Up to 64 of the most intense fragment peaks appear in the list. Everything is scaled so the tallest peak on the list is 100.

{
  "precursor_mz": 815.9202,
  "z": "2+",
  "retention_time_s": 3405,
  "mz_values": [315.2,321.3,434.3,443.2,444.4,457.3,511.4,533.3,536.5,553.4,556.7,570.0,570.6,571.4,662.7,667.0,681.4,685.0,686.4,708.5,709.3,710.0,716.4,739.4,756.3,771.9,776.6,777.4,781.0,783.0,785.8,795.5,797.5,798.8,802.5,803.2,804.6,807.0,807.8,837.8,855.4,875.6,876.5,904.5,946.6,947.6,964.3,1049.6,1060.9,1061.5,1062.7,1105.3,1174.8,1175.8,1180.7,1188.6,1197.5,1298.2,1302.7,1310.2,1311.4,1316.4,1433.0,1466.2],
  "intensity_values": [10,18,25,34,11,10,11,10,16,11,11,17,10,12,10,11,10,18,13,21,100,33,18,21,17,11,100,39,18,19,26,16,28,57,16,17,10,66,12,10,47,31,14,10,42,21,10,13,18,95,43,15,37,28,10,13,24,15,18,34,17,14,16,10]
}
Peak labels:
y(3)+ +SSK 321.3
y(4)+ +L 434.3
y(5)+ +V 533.3
y(7)+ +NE 776.6
y(8)+ +V 875.6
y(9)+ +A 946.6
y(10)+ +D 1061.5
y(11)+ +I 1174.8
y(12)+ +Q 1302.7
y(13)++ +E 716.4
b(4)+ 457.3
b(7)+ +IDA 756.3
b(8)+ +V 855.4
b(11)+ +NEV 1197.5
b(5)-NH3+ 553.4
b(7)-NH3+ 739.4
b(11)-NH3+ 1180.7
p-H2O++ 807.0
y(7)+ isotope 777.4
y(8)+ isotope 876.5
y(9)+ isotope 947.6
y(10)+ isotope 1062.7
y(11)+ isotope 1175.8
Peptide candidates:
  AQEQIDAVNEVLSSK 99%
Mods: none
Elemental formula: C68H115N19O27
Calculated mass: 1629.8210 Da
Precursor mass error: +3.0 ppm
Backbone bonds with an ion: 10 of 14
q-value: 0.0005
Taxon: Butyrivibrio fibrisolvens
Observed mass: 1629.826 Da

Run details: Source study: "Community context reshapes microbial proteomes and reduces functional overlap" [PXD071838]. Digestion enzyme: trypsin. The fragments were produced by CID. Fragment tolerance: 0.5 m/z.